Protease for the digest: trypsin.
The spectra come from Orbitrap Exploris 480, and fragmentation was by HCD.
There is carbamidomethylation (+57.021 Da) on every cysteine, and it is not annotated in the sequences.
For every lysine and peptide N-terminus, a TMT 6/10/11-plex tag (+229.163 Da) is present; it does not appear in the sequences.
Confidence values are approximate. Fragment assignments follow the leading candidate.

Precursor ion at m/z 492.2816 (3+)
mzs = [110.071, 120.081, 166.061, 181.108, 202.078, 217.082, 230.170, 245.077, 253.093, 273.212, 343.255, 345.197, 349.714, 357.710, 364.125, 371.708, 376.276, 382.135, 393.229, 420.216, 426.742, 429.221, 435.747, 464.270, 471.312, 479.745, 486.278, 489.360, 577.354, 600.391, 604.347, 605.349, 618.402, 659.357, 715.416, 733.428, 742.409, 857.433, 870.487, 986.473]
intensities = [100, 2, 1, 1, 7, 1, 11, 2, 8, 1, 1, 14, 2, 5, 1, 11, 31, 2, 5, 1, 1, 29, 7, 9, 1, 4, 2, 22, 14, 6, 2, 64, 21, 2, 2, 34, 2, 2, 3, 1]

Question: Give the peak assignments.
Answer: 376.276 y1 +K, 489.360 y2 +I, 618.402 y3 +E, 733.428 y4 +D, 870.487 y5 +H, 435.747 y5^2, 345.197 b1 +D, 605.349 b3 +FL, 742.409 b4 +H, 371.708 b4^2, 857.433 b5 +D, 429.221 b5^2, 986.473 b6 +E, 600.391 y3-H2O, 715.416 y4-H2O, 426.742 y5-H2O^2, 420.216 b5-H2O^2, 464.270 a2, 577.354 a3, 486.278 precursor-H2O^3, 217.082 internal DE-CO, 245.077 internal DE, 253.093 internal HD, 364.125 internal HDE-H2O, 382.135 internal HDE, 110.071 H immonium, 120.081 F immonium, 230.170 cleaved tag

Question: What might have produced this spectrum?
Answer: {"DFLHDEIK": "very high, 99%"}

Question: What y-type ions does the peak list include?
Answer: y1, y2, y3, y4 and y5.